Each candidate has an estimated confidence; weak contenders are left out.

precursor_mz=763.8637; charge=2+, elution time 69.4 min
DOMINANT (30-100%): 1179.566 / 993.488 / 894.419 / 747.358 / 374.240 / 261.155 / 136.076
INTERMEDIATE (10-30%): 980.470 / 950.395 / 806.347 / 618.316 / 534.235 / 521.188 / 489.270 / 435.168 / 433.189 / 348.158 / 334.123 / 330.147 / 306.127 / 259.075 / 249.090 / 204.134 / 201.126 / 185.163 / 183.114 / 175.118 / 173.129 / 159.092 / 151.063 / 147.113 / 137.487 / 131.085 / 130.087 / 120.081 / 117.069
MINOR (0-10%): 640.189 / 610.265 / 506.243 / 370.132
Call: VTM[Oxidation]WVFEEDIGGK 99%
Mods: oxidation on M3
Chemical formula: C69H103N15O22S
Calculated mass: 1525.7123 Da
Precursor mass error: +0.4 ppm
Intensity explained: 79%
Bonds covered: 11 of 12
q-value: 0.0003
Protein: Glycerol-3-phosphate dehydrogenase [NAD(+)], cytoplasmic (GPD1, P21695)
Protein's organism: Homo sapiens
Observed mass: 1525.713 Da
Annotation:
894.419	y8+
1179.566	y10+
993.488	y9+
261.155	y3+
374.240	y4+
747.358	y7+
489.270	y5+
348.158	b3+
334.123	internal M[Oxidation]W
306.127	internal M[Oxidation]W-CO
330.147	b3-H2O+
147.113	y1+
173.129	a2+
120.081	Imm-F
249.090	internal TM[Oxidation]
204.134	y2+
201.126	b2+
521.188	internal FEED
534.235	b4+
159.092	Imm-W
618.316	y6+
433.189	internal M[Oxidation]WV
183.114	b2-H2O+
435.168	internal TM[Oxidation]W
130.087	y1-NH3+
506.243	a4+

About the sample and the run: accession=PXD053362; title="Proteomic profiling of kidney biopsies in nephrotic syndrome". The sample was obtained from Homo sapiens. Kidney biopsies from children and adults with idiopathic nephrotic syndrome, classified as minimal change disease or focal segmental glomerulosclerosis across three age groups, were laser-microdissected into glomeruli and tubulointerstitium and analysed by label-free proteomics. The aim was to find proteomic patterns related to histological pattern and age. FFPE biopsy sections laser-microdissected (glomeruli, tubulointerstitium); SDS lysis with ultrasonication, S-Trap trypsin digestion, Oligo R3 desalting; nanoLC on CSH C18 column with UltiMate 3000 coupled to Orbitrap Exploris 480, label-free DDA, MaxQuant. Sample details: material: laser-microdissected kidney biopsy tissue (FFPE); clinical group: idiopathic nephrotic syndrome. Digestion was done with trypsin. For these measurements the instrument was Orbitrap Exploris 480 and fragmentation was done by HCD.